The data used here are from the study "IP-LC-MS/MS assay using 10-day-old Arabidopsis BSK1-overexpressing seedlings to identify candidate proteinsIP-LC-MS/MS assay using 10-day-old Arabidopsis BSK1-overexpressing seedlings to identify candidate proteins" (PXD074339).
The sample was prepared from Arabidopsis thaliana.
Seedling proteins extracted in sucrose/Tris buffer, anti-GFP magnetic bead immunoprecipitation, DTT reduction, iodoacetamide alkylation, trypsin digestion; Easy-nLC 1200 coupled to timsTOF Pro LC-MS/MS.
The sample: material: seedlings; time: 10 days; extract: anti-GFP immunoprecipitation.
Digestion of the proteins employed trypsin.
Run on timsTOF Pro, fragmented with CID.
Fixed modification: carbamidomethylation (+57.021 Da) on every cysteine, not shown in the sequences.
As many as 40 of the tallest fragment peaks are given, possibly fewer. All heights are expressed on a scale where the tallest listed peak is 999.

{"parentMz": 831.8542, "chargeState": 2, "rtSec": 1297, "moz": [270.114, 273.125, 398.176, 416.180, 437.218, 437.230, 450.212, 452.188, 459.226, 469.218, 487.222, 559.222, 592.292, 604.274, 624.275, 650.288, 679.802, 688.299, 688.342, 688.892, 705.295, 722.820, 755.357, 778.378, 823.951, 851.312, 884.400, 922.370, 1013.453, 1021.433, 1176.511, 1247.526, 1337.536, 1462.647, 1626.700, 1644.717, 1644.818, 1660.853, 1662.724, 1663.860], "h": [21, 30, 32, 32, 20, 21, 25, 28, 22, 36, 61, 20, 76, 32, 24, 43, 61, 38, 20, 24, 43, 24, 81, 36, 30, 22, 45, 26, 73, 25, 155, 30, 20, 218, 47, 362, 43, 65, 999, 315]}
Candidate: EASQAYEEYHEAVH (almost certain)
Modified residues: none
Formula: C72H99N19O27
Calculated mass: 1661.6958 Da
Mass error: -1.2 ppm
Explained intensity: 64%
Precursor neutral mass: 1661.694 Da
Residues the ladder does not order: E1-A2, H10-E11, A12-H14
Peak assignments: 592.292 (y5) | 755.357 (y6) | 884.400 (y7) | 1013.453 (y8) | 1176.511 (y9) | 1247.526 (y10) | 624.275 (y10^2) | 688.299 (y11^2) | 1462.647 (y12) | 416.180 (b4) | 487.222 (b5) | 650.288 (b6) | 1337.536 (b11) | 437.218 (y4-H2O) | 679.802 (y11-NH3^2) | 722.820 (y12-H2O^2) | 270.114 (b3-H2O) | 398.176 (b4-H2O) | 469.218 (b5-H2O) | 459.226 (a5) | 1662.724 (p) | 559.222 (internal EEYH)